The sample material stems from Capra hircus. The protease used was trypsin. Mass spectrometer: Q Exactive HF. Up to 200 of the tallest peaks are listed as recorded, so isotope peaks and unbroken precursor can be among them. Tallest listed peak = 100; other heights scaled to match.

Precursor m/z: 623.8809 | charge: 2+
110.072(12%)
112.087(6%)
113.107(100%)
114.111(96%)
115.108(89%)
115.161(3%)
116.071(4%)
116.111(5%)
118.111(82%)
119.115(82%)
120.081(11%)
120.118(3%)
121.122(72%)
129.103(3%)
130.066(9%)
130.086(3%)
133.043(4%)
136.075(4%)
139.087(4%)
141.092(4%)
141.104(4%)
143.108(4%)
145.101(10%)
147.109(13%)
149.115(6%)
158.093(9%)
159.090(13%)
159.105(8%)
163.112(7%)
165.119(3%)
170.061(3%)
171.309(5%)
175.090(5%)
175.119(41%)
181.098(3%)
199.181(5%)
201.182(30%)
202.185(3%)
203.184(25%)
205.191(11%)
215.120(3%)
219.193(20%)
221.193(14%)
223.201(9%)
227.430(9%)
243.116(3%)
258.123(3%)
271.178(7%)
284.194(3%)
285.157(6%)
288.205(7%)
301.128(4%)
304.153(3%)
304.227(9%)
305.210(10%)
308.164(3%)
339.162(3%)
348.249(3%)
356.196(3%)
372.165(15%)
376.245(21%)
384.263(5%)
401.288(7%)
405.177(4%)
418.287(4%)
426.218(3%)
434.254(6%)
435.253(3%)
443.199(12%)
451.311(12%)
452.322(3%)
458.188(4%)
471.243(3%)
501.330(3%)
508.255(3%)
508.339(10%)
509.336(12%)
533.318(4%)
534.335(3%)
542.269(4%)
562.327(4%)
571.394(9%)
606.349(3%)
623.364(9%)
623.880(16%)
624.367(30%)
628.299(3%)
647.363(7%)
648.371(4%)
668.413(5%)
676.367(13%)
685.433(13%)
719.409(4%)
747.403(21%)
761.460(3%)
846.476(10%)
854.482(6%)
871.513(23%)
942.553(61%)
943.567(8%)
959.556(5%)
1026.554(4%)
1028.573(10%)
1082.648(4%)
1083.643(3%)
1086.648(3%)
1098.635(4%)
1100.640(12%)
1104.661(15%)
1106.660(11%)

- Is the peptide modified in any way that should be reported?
  Yes. What should be reported: an iTRAQ 8-plex tag on the N-terminus.

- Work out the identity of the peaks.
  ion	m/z
y1	175.119
y2	288.205
y3	401.288
y5	571.394
y6	685.433
y7	871.513
b1	376.245
b2	562.327
b3	676.367
b4	747.403
b5	846.476
b6	959.556
y1-NH3	158.093
y2-NH3	271.178
y3-NH3	384.263
y6-NH3	668.413
y7-NH3	854.482
b6-NH3	942.553
a1	348.249
a2	534.335
a4	719.409
prec^2+	623.880
AVL internal	284.194
NAV internal	285.157
WNA internal	372.165
immonium R-NH3	112.087
immonium W	159.090
whole tag	305.210
tag reporter	113.107
tag reporter	114.111
tag reporter	115.108
tag reporter	116.111
tag reporter	118.111
tag reporter	119.115
tag reporter	120.118
tag reporter	121.122

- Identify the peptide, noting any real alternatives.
  1. (itraq8)-AWNAVLLR | very high

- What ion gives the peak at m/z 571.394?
  The ion y5 gives the peak at m/z 571.394; it corresponds to the last 5 residues (AVLLR), charge 1+.

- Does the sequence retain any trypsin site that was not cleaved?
  Count: 0.

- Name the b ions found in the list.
  b1, b2, b3, b4, b5 and b6.

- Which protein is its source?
  UDP-glucose 4-epimerase (A0A8C2SI30), residues 177 to 184; it is shared, with other genes numbering 3.